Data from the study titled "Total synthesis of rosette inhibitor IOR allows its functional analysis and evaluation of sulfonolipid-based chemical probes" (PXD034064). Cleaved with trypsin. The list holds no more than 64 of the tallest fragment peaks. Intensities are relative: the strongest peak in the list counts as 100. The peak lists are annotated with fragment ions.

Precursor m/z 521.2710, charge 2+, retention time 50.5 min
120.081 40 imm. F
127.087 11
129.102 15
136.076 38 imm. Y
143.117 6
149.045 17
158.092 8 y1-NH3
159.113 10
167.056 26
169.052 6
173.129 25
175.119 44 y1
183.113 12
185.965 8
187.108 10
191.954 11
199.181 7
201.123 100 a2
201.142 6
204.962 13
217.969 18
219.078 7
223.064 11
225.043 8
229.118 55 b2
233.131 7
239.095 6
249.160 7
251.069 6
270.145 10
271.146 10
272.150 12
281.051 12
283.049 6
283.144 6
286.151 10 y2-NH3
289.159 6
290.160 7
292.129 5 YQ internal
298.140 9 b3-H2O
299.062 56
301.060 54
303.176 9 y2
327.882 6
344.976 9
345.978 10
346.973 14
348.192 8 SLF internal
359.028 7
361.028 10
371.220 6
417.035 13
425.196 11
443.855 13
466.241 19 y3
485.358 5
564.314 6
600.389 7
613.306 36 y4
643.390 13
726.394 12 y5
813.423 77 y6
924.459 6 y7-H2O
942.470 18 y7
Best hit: VESLFYQR
ID confidence: 99%
Other candidates: none
Elemental formula: C48H72N12O14
Theoretical neutral mass: 1040.5291 Da
Matched intensity: 47%
Bonds covered: 7 of 7
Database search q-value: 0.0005
Protein match: 60S ribosomal protein L24 (PTSG_01025, F2TY64)
Precursor neutral mass: 1040.527 Da